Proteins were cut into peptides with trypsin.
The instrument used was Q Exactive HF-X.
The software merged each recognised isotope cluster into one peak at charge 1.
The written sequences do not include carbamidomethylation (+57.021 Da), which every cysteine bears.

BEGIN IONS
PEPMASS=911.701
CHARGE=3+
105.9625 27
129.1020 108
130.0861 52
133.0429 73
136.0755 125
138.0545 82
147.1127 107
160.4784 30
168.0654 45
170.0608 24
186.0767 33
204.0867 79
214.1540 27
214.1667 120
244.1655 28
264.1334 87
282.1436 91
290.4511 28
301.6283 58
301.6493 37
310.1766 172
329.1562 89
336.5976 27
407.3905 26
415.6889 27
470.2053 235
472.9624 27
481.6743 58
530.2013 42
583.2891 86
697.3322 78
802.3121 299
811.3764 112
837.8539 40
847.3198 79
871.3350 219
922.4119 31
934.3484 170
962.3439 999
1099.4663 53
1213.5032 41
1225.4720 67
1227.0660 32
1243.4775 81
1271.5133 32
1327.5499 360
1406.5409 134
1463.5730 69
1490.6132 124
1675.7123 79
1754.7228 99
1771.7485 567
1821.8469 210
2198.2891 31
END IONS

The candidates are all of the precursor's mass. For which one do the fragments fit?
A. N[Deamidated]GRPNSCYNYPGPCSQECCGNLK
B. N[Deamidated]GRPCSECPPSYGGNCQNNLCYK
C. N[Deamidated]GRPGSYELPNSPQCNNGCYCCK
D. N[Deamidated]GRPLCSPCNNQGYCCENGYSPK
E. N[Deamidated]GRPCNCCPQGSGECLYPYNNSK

N[Deamidated]GRPCSECPPSYGGNCQNNLCYK, labeled B. Counting the matched b and y ions gives 2 for A, 20 for B, 2 for C, 4 for D and 2 for E.

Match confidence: 0.98
Identified fragments:
mz,ion
962.34,b8
1771.75,y15
1327.55,y11
802.31,b7
470.21,y3
310.18,y2
934.35,a8
1406.54,b12
136.08,imm Y
1490.61,y12
811.38,y6
129.10,y1-H2O
147.11,y1
1754.72,y15-NH3
282.14,internal PPS
329.16,b3
264.13,internal PPS-H2O
583.29,y4
1243.48,b11
697.33,y5
133.04,imm C(cam)
1463.57,b13
1225.47,b11-H2O
481.67,b8(2+)
1099.47,y8
130.09,y1-NH3
530.20,b9(2+)
1213.50,y9
837.85,y14(2+)
922.41,y7-NH3